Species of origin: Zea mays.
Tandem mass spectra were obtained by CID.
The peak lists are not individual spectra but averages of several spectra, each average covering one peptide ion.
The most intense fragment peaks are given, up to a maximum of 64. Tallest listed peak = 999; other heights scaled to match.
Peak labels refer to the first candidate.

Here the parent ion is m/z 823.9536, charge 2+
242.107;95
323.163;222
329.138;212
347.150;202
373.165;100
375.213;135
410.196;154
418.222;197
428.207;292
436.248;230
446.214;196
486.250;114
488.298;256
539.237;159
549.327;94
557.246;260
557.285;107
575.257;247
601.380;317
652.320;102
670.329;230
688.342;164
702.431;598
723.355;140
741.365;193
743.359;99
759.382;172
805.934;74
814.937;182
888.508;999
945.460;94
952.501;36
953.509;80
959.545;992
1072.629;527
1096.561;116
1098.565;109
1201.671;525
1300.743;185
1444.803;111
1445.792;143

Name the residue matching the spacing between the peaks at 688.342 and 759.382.
The gap comes to 71.040. The residue that fits is alanine (A), residue mass 71.037.

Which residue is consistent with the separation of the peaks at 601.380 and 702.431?
Difference 101.051, in line with threonine (T) (residue mass 101.048).

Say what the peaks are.
| m/z | ion |
|---|---|
| 242.107 | b3-H2O |
| 329.138 | b4-H2O |
| 347.150 | b4 |
| 373.165 | internal GSVE |
| 375.213 | y3 |
| 418.222 | a5 |
| 428.207 | b5-H2O |
| 436.248 | y7-NH3 2+ |
| 446.214 | b5 |
| 488.298 | y4 |
| 557.246 | b6-H2O |
| 575.257 | b6 |
| 601.380 | y5 |
| 670.329 | b7-H2O |
| 688.342 | b7 |
| 702.431 | y6 |
| 741.365 | b8-H2O |
| 759.382 | b8 |
| 814.937 | precursor-H2O 2+ |
| 888.508 | y7 |
| 945.460 | b9 |
| 959.545 | y8 |
| 1072.629 | y9 |
| 1201.671 | y10 |
| 1300.743 | y11 |
| 1444.803 | y13 |
| 1445.792 | y13 isotope |

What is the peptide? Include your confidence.
TTGSVELAWTILDLK
Reliability: 99%
Alternatives: none in contention

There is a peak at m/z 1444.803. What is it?
The identity of the m/z 1444.803 peak is y13: the last 13 residues (GSVELAWTILDLK), charge 1+.